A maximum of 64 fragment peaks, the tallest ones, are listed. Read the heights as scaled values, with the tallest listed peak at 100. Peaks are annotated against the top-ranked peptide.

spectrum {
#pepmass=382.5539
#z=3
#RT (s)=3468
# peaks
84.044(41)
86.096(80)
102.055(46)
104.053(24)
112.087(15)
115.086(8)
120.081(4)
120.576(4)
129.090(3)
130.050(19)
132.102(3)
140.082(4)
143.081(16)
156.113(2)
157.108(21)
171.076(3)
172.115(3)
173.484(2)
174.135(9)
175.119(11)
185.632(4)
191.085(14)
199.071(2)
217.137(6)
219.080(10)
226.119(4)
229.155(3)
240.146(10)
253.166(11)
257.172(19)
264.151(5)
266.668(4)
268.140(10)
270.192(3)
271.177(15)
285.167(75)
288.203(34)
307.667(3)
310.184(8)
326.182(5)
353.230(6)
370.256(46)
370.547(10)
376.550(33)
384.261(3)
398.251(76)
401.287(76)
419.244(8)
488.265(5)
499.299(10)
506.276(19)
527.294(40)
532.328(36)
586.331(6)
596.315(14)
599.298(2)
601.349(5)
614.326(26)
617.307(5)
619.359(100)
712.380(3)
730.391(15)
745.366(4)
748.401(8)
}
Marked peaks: 132.102: y1+ +L; 288.203: y2+ +R; 401.287: y3+ +I; 532.328: y4+ +M; 266.668: y4++; 619.359: y5+ +S; 310.184: y5++; 748.401: y6+ +E; 285.167: b2+ +RQ; 398.251: b3+ +L; 527.294: b4+ +E; 264.151: b4++; 614.326: b5+ +S; 307.667: b5++; 745.366: b6+ +M; 270.192: y2-H2O+; 271.177: y2-NH3+; 384.261: y3-NH3+; 601.349: y5-H2O+; 730.391: y6-H2O+; 268.140: b2-NH3+; 596.315: b5-H2O+; 257.172: a2+; 370.256: a3+; 499.299: a4+; 586.331: a5+; 376.550: parent-H2O+++; 191.085: int(SM-CO); 219.080: int(SM); 488.265: int(SMIR); 84.044: E-H2O immonium; 86.096: L/I immonium; 102.055: E immonium; 104.053: M immonium; 112.087: R-NH3 immonium
What it could be:
1) RQLESMIRL	99%
Formula: C48H88N16O14S
Calculated monoisotopic mass: 1144.6387 Da
Mass error: +1.1 ppm
Intensity explained: 82%
Bond coverage: 7 of 8
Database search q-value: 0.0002
Protein: DNA replication licensing factor MCM6 (MCM6, Q14566)
Neutral mass: 1144.640 Da

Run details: Species sampled: Homo sapiens. Sample details: run type: fraction series; strain: SK-N-MC expressing HLA-A*02:01; material: cells; health: Ewing sarcoma; treatment: interferon gamma; dose: 100 IU/mL; time: 24 h; extract: HLA class I peptides (bb7.2 immunoprecipitation); fraction: 3. No enzymatic digestion preceded the measurement of these peptides. The instrument was Orbitrap Fusion, and the fragmentation method was HCD.